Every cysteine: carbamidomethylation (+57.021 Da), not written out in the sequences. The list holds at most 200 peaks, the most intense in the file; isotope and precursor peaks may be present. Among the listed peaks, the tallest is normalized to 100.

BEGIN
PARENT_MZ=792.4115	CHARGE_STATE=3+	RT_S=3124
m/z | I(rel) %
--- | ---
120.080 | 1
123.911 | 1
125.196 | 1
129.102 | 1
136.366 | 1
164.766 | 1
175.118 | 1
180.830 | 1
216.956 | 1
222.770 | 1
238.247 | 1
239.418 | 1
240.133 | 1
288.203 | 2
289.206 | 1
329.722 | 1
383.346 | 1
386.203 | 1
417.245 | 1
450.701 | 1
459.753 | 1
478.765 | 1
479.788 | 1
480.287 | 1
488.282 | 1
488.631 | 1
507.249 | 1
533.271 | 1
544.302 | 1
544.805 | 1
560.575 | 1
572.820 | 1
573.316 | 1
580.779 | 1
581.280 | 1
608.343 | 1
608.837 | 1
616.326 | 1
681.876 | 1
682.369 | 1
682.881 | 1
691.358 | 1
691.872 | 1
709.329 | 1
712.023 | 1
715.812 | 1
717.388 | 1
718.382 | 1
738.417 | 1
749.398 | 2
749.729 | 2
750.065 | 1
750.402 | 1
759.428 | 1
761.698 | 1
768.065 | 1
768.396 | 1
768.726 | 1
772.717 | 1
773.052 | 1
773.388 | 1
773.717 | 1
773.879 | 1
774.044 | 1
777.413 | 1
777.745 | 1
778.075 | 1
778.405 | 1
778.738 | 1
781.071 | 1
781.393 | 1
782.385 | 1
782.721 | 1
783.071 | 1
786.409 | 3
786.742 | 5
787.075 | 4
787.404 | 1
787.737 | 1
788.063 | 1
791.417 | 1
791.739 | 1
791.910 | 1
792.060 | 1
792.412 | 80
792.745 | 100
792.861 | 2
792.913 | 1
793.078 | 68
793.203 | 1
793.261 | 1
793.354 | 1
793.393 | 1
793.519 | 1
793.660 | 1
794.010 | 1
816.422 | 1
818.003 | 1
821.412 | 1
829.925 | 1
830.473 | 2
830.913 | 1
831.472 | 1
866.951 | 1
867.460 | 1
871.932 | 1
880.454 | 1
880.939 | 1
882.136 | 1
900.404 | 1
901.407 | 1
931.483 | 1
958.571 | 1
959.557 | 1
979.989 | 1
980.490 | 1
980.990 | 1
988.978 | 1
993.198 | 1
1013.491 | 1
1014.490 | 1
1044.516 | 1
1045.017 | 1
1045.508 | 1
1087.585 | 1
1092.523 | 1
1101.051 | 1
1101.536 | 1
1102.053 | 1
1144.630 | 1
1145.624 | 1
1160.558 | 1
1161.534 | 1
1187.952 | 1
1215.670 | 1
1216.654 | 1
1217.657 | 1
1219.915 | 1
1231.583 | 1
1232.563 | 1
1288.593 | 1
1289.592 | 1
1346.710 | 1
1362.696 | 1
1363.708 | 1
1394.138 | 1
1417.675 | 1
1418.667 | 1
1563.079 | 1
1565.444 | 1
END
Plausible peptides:
- EIRDEEQLFAGEKLTQAEIR, 98%
Modified residues: none
Elemental formula: C102H167N29O36
Monoisotopic mass: 2374.2129 Da
Share of listed intensity explained: 91%
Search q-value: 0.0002
Protein's organism: Schizosaccharomyces pombe
Precursor neutral mass: 2374.213 Da
Stretches of unproven order: I2-D4, E6-Q7
Peaks accounted for:
120.08	Imm-F
175.12	y1+
288.20	y2+
289.21	y2+ iso1
386.20	AGEK internal
417.25	y3+
450.70	b7++
479.79	y8++
480.29	y8++ iso1
488.28	y4+
507.25	b8++
544.30	y9++
544.81	y9++ iso1
572.82	y10++
580.78	b9++
581.28	b9++ iso1
608.34	y11++
681.88	y12++
709.33	b12++
717.39	y6+
738.42	y13++
749.40	y19+++
749.73	y19+++ iso1
750.07	y19+++ iso2
750.40	y19+++ iso3
773.39	b13++
786.41	precursor-H2O+++
786.74	precursor-H2O+++ iso1
787.08	precursor-H2O+++ iso2
787.40	precursor-H2O+++ iso3
792.41	precursor+++
792.75	precursor+++ iso1
793.08	precursor+++ iso2
821.41	b14-NH3++
829.93	b14++
830.47	y7+
831.47	y7+ iso1
866.95	y15++
871.93	b15-NH3++
880.45	b15++
900.40	b7+
901.41	b7+ iso1
931.48	y16++
958.57	y8+
979.99	b17++
980.49	y17-NH3++
980.99	y17-NH3++ iso1
1013.49	b8+
1014.49	b8+ iso1
1044.52	b18++
1045.02	b18++ iso1
1092.52	b19-NH3++
1101.05	b19++
1144.63	y10+
1145.62	y10+ iso1
1160.56	b9+
1215.67	y11+
1231.58	b10+
1288.59	b11+
1289.59	b11+ iso1
1417.68	b12+
1418.67	b12+ iso1

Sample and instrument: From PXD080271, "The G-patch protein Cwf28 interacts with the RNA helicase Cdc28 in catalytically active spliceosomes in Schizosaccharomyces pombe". Sample origin: Schizosaccharomyces pombe. Digestion of the proteins employed trypsin. For these measurements the instrument was LTQ Orbitrap Elite and fragmentation was done by HCD.